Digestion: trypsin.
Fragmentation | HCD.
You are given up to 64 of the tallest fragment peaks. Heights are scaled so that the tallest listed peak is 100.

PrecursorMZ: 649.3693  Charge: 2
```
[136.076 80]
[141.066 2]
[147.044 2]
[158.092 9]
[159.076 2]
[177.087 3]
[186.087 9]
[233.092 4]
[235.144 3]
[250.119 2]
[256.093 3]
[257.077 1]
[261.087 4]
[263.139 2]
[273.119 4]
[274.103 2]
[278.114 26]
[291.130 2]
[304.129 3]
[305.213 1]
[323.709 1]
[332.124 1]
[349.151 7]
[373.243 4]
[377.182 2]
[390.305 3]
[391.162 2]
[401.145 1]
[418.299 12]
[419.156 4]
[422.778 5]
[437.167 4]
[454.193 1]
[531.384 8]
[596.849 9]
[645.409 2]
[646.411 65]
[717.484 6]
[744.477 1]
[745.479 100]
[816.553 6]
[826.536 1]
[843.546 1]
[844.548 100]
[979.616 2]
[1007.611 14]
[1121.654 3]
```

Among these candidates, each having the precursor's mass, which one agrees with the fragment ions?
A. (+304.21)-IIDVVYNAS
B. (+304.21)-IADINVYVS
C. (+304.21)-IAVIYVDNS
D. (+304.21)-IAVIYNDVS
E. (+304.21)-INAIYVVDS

A. Matches among the b and y ions: 10 for A, 1 for B, 1 for C, 1 for D and 1 for E.

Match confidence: 99%
Peak identities: 177.087 is y2 | 291.130 is y3 | 454.193 is y4 | 418.299 is b1 | 531.384 is b2 | 646.411 is b3 | 745.479 is b4 | 844.548 is b5 | 1007.611 is b6 | 1121.654 is b7 | 159.076 is y2-H2O | 273.119 is y3-H2O | 274.103 is y3-NH3 | 437.167 is y4-NH3 | 826.536 is b5-H2O | 390.305 is a1 | 717.484 is a4 | 816.553 is a5 | 979.616 is a6 | 158.092 is int(NA-CO) | 186.087 is int(NA) | 235.144 is int(VY-CO) | 250.119 is int(YN-CO) | 263.139 is int(VY) | 278.114 is int(YN) | 349.151 is int(YNA) | 377.182 is int(VYN) | 136.076 is imm(Y) | 305.213 is intact tag